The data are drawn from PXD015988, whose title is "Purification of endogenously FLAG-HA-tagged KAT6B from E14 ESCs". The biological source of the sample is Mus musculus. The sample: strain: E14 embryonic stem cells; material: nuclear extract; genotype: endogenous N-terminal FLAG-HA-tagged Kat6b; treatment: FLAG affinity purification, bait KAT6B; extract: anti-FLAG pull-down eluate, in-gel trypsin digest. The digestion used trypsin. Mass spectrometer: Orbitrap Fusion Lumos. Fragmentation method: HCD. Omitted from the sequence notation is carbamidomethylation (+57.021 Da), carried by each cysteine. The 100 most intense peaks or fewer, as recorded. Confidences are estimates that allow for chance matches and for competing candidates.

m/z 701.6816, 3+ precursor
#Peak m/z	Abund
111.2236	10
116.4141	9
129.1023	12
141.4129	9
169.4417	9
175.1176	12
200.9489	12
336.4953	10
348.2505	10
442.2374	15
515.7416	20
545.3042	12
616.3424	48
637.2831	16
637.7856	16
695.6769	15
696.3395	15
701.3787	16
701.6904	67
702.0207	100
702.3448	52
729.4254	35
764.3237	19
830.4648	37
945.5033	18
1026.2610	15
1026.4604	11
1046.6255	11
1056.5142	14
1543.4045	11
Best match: RGEVKDSEEQDTLADALAR (prob. 0.90)
Modified residues: none; Chemical formula: C85H143N27O35; Calculated monoisotopic mass: 2102.0240 Da; Matched intensity: 39%; Bond coverage: 8 of 18; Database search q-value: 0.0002; Taxon: Mus musculus; Observed mass: 2102.023 Da
Annotation:
616.3424: y6
830.4648: y8
729.4254: y7
515.7416: b9^2
945.5033: y9
637.2831: b11^2
637.7856: b11^2+i
442.2374: b4
695.6769: p-18^3
1056.5142: y10-17
175.1176: y1
545.3042: y5